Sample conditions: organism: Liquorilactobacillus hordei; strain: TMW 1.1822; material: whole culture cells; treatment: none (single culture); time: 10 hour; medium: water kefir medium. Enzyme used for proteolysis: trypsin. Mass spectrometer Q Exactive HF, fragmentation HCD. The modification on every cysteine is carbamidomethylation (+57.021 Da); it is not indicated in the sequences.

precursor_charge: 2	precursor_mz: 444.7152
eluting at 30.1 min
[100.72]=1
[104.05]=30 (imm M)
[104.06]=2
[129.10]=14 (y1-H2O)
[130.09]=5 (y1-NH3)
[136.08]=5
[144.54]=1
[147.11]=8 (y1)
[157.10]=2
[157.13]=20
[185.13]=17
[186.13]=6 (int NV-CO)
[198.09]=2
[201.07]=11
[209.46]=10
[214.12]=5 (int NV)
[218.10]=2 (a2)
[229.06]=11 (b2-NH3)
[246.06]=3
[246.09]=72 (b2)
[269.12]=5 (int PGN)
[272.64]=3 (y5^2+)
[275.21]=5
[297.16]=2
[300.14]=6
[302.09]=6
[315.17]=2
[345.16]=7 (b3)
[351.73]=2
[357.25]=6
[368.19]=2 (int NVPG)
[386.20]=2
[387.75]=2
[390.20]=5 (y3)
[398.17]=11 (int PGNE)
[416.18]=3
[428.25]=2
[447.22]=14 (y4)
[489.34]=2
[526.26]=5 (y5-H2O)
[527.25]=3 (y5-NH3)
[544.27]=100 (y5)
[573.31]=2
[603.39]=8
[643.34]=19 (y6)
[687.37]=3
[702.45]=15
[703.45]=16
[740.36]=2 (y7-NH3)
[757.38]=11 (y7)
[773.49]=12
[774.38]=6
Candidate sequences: {"MNVPGNEK": 0.99}
Calculated mass: 887.4171 Da; Precursor mass error: -1.4 ppm; Bonds covered: 6 of 7; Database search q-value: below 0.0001; Protein match: DNA polymerase I (polA, A0A3Q8C9T4); Location: 291-298
Likely interfering peptide: IAVNTIKK, 2+, precursor 443.79. Ions: 185.13 is b2; 275.21 is y2; 489.34 is y4; 603.39 is y5; 702.45 is y6; 773.49 is y7